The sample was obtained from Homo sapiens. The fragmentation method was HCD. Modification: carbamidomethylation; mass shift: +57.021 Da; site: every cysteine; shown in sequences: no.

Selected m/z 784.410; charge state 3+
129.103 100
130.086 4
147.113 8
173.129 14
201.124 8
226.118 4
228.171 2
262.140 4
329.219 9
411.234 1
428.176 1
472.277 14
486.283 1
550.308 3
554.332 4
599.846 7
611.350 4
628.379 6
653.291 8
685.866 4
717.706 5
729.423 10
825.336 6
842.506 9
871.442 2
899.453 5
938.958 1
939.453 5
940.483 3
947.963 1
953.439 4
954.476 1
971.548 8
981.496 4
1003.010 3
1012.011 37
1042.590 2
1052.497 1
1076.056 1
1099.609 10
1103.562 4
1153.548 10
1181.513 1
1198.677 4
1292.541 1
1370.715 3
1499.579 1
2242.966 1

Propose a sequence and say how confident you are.
TVKPQGPSADGDVGAELTRPLDK
Probability correct: 0.99

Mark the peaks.
mz,ion
129.10,y1-H2O+
130.09,y1-NH3+
147.11,y1+
173.13,a2+
201.12,b2+
226.12,int. PQ
228.17,int. VK
262.14,y2+
329.22,b3+
411.23,int. KPQG
428.18,int. PSADG
472.28,y4+
486.28,y8++
550.31,y10++
554.33,b5+
599.85,y11++
611.35,b6+
628.38,y5+
685.87,y13++
717.71,y21+++
729.42,y6+
842.51,y7+
899.45,y18++
940.48,b19++
954.48,y19-H2O++
971.55,y8+
981.50,b10+
1003.01,y20-H2O++
1012.01,y20++
1042.59,y9+
1076.06,y21++
1099.61,y10+
1153.55,b12+
1198.68,y11+
1370.72,y13+